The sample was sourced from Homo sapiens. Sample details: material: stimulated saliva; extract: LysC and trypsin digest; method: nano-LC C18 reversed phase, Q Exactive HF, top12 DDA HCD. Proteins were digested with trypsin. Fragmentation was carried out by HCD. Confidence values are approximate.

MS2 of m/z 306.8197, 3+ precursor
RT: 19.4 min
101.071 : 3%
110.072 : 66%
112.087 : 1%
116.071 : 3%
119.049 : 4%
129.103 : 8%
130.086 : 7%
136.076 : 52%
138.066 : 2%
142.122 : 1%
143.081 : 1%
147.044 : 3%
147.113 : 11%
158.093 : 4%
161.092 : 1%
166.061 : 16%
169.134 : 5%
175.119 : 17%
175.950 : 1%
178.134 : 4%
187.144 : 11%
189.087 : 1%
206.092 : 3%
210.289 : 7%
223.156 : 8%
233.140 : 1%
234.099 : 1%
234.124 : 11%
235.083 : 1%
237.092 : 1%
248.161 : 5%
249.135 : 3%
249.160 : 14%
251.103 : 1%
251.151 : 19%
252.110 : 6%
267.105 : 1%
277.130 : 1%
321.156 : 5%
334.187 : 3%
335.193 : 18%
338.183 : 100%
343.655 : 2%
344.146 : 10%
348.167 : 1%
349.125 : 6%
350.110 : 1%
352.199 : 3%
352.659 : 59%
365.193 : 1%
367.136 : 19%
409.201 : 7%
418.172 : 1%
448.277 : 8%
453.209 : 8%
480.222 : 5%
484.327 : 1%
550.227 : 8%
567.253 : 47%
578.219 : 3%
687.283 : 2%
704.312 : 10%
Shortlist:
- TIHNDYR - secure, 99%
Modifications: none
Elemental formula: C39H59N13O13
Calculated mass: 917.4355 Da
Bonds covered: 6 of 6
Protein match: Carbonic anhydrase 6 (CA6, P23280)
Protein's organism: Homo sapiens
Order taken from the database: none
Fragment annotation: imm. H at 110.072; imm. R-NH3 at 112.087; imm. Y at 136.076; y1-NH3 at 158.093; y1 at 175.119; a2 at 187.144; IH-CO internal at 223.156; IH internal at 251.151; HN internal at 252.110; y2-NH3 at 321.156; b3-H2O at 334.187; y2 at 338.183; y5-H2O 2+ at 343.655; y5-NH3 2+ at 344.146; b3 at 352.199; y5 2+ at 352.659; IHN internal at 365.193; HND internal at 367.136; y6 2+ at 409.201; y3 at 453.209; IHND internal at 480.222; y4-NH3 at 550.227; y4 at 567.253; y5-NH3 at 687.283; y5 at 704.312